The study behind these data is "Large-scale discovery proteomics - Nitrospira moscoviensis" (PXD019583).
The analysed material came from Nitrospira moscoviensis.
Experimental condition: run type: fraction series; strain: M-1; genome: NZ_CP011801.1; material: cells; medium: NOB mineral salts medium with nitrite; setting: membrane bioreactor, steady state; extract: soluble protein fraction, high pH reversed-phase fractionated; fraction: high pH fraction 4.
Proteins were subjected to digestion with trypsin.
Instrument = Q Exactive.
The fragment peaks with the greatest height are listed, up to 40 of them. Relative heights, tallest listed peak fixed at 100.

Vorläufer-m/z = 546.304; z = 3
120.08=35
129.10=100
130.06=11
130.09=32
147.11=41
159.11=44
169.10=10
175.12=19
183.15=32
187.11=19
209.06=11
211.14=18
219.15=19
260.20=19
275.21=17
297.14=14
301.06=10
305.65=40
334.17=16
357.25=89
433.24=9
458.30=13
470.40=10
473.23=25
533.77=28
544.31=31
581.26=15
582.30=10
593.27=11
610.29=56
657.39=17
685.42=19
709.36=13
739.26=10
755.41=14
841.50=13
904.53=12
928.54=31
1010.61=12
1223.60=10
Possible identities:
1. KGTADHVSGVNLTPLK	secure, 99%
Modified residues: none
Formula: C71H121N21O23
Monoisotopic mass: 1635.8944 Da
Share of listed intensity explained: 71%
Bonds covered: 10 of 15
Organism: Nitrospira moscoviensis
Order not fixed by the main ion series: K1-D5, G9-V10
Assignments: y1-H2O = 129.10, y1-NH3 = 130.09, y1 = 147.11, VS-CO internal = 159.11, b2-NH3 = 169.10, PL-CO internal = 183.15, VS internal = 187.11, PL internal = 211.14, y2 = 260.20, b6-NH3 2+ = 297.14, b6 2+ = 305.65, y3 = 357.25, y4 = 458.30, b5 = 473.23, b11 2+ = 533.77, a6 = 582.30, b6-NH3 = 593.27, b6 = 610.29, y6 = 685.42, b7 = 709.36, y8 = 841.50, y9 = 928.54